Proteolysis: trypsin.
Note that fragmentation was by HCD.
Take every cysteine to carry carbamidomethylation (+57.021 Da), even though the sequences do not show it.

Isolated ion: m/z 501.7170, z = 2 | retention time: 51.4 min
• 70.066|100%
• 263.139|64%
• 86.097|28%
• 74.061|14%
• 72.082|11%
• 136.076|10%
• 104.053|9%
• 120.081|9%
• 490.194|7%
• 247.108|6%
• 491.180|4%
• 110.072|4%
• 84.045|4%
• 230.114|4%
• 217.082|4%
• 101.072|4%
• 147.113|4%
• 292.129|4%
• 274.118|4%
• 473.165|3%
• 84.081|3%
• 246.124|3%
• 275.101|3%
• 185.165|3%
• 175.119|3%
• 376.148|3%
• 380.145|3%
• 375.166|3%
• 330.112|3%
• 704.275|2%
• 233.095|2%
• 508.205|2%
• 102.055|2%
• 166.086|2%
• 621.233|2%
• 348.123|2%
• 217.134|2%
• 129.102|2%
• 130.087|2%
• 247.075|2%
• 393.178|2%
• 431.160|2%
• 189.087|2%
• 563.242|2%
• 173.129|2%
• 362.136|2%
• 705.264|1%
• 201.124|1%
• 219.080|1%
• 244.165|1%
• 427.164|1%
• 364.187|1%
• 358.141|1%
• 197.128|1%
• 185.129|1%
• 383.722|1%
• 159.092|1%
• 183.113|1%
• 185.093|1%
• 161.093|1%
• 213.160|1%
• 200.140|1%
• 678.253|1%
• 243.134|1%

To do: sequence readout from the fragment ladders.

A precursor at m/z 501.7170 with charge 2+ means a neutral mass of 1001.419 Da.

y series, reading in from the C-terminus, initial value water plus a proton (19.018):
y1 166.086: +147.068 = F
y2 263.139: +97.053 = P
y3 364.187: +101.048 = T
Gap between the last y ion and the whole peptide (MH+): 638.24 = a gap that this step does not resolve

b-ion series, N-terminus onward, starting at 1.007 (a proton):
b2 292.129: +291.122 = a gap, perhaps Q + Y
b3 393.178: +101.049 = T
b4 508.205: +115.027 = D

Joining the ladders at b 508.205 and y 364.187: 131.04 = M

These singly charged ions give only part of the sequence: {291.122}TDMTPF.

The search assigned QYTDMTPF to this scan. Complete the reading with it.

QY accounts for the 291.122 gap (calc. 291.122).
The whole peptide comes to 1001.416 Da, against 1001.419 measured.

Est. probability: 0.99
Peak assignments: y1 = 166.086, y2 = 263.139, y3 = 364.187, b2 = 292.129, b3 = 393.178, b4 = 508.205, b2-H2O = 274.118, b2-NH3 = 275.101, b3-H2O = 375.166, b3-NH3 = 376.148, b4-H2O = 490.194, b4-NH3 = 491.180, b5-H2O = 621.233, a1 = 101.072, int(TD-CO) = 189.087, int(TD) = 217.082, int(DM-CO) = 219.080, int(MT) = 233.095, int(DM) = 247.075, int(TDM-H2O) = 330.112, int(TDM) = 348.123, int(YTD-H2O) = 362.136, int(YTD) = 380.145, immonium P = 70.066, immonium T = 74.061, immonium Q-NH3 = 84.045, immonium M = 104.053, immonium F = 120.081, immonium Y = 136.076